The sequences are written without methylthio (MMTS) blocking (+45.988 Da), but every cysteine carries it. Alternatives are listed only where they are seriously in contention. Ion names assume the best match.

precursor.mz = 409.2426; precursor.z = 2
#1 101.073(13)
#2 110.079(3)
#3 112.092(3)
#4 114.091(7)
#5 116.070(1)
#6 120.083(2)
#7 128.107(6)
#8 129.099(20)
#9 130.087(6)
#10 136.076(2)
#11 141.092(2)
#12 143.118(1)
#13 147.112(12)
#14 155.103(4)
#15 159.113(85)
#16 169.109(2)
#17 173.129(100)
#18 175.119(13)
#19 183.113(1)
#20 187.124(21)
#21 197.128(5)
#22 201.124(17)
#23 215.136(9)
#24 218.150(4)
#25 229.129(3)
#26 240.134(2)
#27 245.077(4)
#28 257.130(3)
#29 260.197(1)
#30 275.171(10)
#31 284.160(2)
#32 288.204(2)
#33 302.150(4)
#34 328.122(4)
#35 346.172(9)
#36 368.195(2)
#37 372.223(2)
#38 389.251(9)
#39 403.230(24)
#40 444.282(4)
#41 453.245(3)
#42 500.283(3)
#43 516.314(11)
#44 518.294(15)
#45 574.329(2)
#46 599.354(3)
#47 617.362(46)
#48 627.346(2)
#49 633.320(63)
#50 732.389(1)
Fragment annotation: a2 = 173.129; y7 = 617.362; y5 = 403.230; b2 = 201.124; y1 = 147.112; y6 = 516.314; y3 = 275.171; y1-17 = 130.087; y2 = 218.150; y7-18 = 599.354; b3-18 = 284.160; b2-18 = 183.113
Top hit: TVTLGAGAK
Match probability: 99%
Error: +0.2 ppm
Matched intensity: 41%
Cleavages seen: 6 of 8
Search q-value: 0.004
Precursor neutral mass: 816.471 Da
Order taken from the database: T1-V2, G5-A6
Probably co-isolated: SVDETLR, 2+, precursor 410.21. Ions: y1 = 175.119; y2 = 288.204; y3 = 389.251; y4 = 518.294; y5 = 633.320; y6 = 732.389

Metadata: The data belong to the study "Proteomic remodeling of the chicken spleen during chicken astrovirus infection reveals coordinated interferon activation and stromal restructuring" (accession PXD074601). The material is from Gallus gallus. Conditions of this sample: strain: specific-pathogen-free White Leghorn; material: spleen; time: 4 days post-infection. Cleavage enzyme: trypsin. MS used: Q Exactive.